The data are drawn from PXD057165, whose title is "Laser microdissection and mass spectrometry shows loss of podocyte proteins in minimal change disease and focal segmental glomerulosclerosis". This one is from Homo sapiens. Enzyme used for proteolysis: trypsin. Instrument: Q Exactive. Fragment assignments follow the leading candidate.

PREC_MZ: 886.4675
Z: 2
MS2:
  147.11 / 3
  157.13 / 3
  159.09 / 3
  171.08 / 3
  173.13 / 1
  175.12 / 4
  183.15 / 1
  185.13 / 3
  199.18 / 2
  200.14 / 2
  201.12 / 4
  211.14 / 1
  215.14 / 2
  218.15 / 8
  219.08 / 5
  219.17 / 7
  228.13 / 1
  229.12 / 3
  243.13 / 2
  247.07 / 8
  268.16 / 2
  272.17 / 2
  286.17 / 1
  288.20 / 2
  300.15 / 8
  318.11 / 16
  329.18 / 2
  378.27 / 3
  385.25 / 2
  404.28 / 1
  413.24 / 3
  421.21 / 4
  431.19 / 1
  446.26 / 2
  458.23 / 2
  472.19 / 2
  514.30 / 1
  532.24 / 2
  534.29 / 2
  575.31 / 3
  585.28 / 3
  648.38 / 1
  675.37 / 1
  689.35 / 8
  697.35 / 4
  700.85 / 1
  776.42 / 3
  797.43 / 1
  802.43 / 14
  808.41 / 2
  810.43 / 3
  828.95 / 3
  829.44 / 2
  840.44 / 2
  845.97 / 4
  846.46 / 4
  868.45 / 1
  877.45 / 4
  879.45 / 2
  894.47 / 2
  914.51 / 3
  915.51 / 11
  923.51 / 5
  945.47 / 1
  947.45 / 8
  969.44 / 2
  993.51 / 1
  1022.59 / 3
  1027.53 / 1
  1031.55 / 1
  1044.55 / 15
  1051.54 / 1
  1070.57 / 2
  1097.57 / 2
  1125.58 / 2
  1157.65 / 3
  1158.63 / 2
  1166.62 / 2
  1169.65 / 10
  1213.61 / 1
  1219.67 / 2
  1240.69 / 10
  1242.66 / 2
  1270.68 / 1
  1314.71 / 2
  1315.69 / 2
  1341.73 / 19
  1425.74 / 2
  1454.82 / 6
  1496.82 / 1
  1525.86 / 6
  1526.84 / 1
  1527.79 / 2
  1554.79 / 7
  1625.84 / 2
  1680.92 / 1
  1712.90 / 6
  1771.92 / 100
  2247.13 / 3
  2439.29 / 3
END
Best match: no peptide assigned
Neutral mass: 1770.920 Da